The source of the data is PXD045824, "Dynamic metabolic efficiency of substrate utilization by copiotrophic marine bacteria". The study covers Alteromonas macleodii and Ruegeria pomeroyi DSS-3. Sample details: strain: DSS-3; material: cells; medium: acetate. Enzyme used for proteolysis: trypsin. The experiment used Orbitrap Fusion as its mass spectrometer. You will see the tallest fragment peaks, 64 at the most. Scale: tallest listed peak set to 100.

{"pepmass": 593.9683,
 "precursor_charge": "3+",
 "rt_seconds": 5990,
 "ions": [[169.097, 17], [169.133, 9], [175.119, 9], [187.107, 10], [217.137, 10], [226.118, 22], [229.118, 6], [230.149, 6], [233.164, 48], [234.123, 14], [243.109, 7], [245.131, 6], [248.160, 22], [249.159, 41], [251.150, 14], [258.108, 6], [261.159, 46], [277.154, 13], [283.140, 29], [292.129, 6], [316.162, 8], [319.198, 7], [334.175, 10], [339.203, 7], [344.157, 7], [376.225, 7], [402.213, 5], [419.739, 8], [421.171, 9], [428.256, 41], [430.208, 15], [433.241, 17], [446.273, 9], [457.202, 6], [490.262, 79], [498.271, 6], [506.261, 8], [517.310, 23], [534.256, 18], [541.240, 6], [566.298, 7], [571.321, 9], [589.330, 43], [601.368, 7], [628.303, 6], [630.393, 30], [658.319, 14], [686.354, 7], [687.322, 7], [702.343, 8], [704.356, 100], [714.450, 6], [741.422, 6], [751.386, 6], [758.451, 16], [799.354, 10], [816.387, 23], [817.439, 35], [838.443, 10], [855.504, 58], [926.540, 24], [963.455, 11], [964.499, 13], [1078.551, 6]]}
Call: LYGAEPANFLDVGGGATK (almost certain, 99%)
Modified residues: none | Chemical formula: C80H122N20O26 | Theoretical neutral mass: 1778.8839 Da | Precursor mass error: -0.5 ppm | Intensity explained: 62% | Precursor neutral mass: 1778.883 Da
Interpreted peaks: 169.097 (PA internal), 229.118 (LD internal), 230.149 (y2-H2O), 233.164 (FL-CO internal), 243.109 (GGGA internal), 248.160 (y2), 249.159 (a2), 258.108 (GAE internal), 261.159 (FL internal), 277.154 (b2), 283.140 (PAN internal), 292.129 (YGA internal), 316.162 (b3-H2O), 319.198 (y3), 334.175 (b3), 421.171 (YGAE internal), 430.208 (PANF internal), 433.241 (y5), 490.262 (y6), 506.261 (a5), 534.256 (b5), 566.298 (y12-H2O++), 571.321 (y7-H2O), 589.330 (y7), 658.319 (PANFLD internal), 702.343 (b7), 704.356 (y8), 799.354 (b8-NH3), 816.387 (b8), 817.439 (y9), 963.455 (b9), 1078.551 (y11)